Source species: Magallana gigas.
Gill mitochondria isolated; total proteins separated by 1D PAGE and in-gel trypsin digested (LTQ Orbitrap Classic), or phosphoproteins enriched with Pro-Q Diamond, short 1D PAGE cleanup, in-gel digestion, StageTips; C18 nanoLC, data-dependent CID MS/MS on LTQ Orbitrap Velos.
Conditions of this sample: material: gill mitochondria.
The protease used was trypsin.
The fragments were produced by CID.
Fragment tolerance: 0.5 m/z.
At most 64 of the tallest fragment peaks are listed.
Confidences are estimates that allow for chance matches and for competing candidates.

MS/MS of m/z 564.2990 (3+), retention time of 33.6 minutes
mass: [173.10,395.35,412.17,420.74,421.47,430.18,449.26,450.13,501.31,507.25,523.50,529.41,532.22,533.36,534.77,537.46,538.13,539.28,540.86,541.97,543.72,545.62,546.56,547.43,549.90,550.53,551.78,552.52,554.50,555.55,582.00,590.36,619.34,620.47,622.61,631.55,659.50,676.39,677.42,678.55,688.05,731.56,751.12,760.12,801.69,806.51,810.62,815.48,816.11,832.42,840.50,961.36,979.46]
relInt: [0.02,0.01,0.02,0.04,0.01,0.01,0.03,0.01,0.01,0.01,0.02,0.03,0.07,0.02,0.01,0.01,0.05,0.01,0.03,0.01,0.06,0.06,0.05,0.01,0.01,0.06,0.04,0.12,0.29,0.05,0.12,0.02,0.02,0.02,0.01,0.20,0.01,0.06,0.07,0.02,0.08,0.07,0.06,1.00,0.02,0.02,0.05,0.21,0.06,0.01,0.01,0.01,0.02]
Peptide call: ATGSLVATTEAVGEKEK [very strong]
Modified residues: none
Monoisotopic mass: 1689.8785 Da
Precursor mass error: -2.0 ppm
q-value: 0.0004
Annotated peaks:
y15 2+: 760.12
y12 2+: 631.55
y11 2+: 582.00
y13 2+: 688.05
y14 2+: 731.56
y16 2+: 810.62
y16 3+: 540.86
b6: 529.41
b5-H2O: 412.17